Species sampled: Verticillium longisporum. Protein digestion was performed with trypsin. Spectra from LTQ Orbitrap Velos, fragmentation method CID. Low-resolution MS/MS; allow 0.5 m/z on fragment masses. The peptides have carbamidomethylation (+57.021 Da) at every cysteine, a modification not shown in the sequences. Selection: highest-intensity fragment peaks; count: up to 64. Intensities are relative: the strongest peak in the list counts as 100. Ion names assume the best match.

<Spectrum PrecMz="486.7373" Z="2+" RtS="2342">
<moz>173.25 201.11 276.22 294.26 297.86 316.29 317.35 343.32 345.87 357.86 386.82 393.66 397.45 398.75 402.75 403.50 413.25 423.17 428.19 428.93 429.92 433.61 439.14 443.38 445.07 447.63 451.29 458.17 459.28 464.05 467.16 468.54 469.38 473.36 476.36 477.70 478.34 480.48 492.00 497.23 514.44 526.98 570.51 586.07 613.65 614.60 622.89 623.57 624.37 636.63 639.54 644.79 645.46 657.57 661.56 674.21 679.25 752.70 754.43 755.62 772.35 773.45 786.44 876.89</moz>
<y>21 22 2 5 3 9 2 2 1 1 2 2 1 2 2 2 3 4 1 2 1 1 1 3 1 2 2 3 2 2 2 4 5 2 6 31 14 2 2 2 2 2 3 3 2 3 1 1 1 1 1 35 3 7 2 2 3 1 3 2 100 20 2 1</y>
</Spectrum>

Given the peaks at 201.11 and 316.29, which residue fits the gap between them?
For a gap of 115.18, the match is aspartate (D), with residue mass 115.03.

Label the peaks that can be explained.
y2 (294.26) | y3 (423.17) | y4 (570.51) | y6 (772.35) | y7^2+ (443.38) | b2 (201.11) | b3 (316.29) | b6 (679.25) | y6-H2O (754.43) | a2 (173.25) | prec-H2O^2+ (477.70) | y6-H2O isotope (755.62) | y6 isotope (773.45)

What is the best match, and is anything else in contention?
{"SLDSFEFK": "almost certain"}

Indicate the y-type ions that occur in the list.
y2, y3, y4, y6 and y7.